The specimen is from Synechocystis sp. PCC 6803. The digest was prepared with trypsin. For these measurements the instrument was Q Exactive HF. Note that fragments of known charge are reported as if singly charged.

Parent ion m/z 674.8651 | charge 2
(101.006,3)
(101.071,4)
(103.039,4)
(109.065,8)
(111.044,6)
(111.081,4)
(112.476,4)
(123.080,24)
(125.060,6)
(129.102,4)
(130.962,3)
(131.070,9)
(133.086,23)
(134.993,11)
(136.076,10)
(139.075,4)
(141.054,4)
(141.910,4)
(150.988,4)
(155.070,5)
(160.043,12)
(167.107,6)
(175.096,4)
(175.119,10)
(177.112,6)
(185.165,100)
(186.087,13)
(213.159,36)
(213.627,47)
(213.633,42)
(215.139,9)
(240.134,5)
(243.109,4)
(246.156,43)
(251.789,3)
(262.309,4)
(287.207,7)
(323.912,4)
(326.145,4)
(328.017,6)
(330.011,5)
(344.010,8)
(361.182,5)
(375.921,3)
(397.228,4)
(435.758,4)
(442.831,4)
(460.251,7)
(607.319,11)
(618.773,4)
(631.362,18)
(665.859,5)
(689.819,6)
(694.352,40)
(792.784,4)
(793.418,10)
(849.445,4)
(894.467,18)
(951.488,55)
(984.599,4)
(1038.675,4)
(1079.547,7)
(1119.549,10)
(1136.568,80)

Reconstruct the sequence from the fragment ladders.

For precursor m/z 674.8651 and charge 2+: neutral mass 1347.716 Da.

y ladder, read from the C-terminal end, beginning with water plus a proton (19.018):
y1 175.119: +156.101 = R
y2 246.156: +71.037 = A
y3 361.182: +115.026 = D
y4 460.251: +99.069 = V
y5 607.319: +147.068 = F
y6 694.352: +87.033 = S
y7 793.418: +99.066 = V
y8 894.467: +101.049 = T
y9 951.488: +57.021 = G
y10 1079.547: +128.059 = Q
y11 1136.568: +57.021 = G
Last y -> MH+ (whole peptide): 212.15 = a gap consistent with L/I + V

The steps fix [212.15]GQGTVSFVDAR, where a mass stands for residues that they leave open.

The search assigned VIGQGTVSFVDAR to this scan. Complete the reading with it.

212.15 = VI (calculated 212.152)
The peptide's calculated mass is 1347.715 Da.

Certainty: secure, 99%
Peak labels: y1 175.119, y2 246.156, y3 361.182, y4 460.251, y5 607.319, y6 694.352, y7 793.418, y8 894.467, y9 951.488, y10 1079.547, y11 1136.568, b2 213.159, y11-NH3 1119.549, a2 185.165, precursor-H2O++ 665.859, int(GQ) 186.087, int(GQG) 243.109, Q immonium 101.071